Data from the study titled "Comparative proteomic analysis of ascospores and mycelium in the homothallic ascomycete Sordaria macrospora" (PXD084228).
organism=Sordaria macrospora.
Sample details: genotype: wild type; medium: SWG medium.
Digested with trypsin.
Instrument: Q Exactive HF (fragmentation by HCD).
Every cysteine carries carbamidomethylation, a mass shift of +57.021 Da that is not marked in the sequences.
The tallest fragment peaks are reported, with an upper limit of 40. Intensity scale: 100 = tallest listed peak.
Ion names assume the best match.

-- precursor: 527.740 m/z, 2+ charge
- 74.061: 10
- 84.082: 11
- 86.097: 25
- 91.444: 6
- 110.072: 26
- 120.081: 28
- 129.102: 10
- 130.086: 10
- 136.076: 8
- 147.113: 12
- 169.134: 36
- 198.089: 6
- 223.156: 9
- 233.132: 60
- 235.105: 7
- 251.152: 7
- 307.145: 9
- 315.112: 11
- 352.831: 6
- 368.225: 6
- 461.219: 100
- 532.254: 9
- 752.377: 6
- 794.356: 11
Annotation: y4+ (461.219) | a2+ (233.132) | immonium F (120.081) | immonium L/I (86.097) | y1+ (147.113) | immonium K-NH3 (84.082) | y7+ (794.356) | internal-PGC (315.112) | y1-NH3+ (130.086) | y1-H2O+ (129.102) | y5+ (532.254) | y2+ (307.145)
Candidate peptides:
1. M(+15.99)IDFAPGCK - firm
Chemical formula: C45H71N11O14S2; Theoretical neutral mass: 1053.4623 Da; Matched intensity: 69%